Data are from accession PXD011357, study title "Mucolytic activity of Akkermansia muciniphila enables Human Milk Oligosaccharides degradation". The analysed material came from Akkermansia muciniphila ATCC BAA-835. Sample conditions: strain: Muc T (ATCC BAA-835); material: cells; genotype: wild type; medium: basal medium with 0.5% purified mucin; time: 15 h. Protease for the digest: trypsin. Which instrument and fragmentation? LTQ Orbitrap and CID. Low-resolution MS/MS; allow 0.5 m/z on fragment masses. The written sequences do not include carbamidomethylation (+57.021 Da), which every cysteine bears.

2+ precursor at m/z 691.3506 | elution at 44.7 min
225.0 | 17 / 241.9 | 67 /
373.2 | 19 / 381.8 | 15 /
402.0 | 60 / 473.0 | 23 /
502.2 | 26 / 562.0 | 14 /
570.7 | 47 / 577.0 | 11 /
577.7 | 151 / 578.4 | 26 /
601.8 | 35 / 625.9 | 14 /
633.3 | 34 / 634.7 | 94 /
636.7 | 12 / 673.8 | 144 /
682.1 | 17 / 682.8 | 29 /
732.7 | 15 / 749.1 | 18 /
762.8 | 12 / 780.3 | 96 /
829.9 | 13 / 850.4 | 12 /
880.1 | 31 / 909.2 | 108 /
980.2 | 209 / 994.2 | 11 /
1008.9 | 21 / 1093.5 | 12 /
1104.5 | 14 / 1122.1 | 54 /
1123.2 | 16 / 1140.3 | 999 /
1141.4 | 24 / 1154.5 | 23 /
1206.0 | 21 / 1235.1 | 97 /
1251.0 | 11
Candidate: LQCAEFMELLK (confidence 99%)
Mods: only the fixed ones
Error: +6.1 ppm
Bond coverage: 9 of 10
Neutral mass: 1380.687 Da
Order taken from the database: none
Ions assigned: 402.0 -> b3, 473.0 -> b4, 502.2 -> y4, 570.7 -> y9++, 601.8 -> b5, 633.3 -> y5, 634.7 -> y10++, 749.1 -> b6, 780.3 -> y6, 880.1 -> b7, 909.2 -> y7, 980.2 -> y8, 1008.9 -> b8, 1140.3 -> y9, 1141.4 -> y9 isotope, 1235.1 -> b10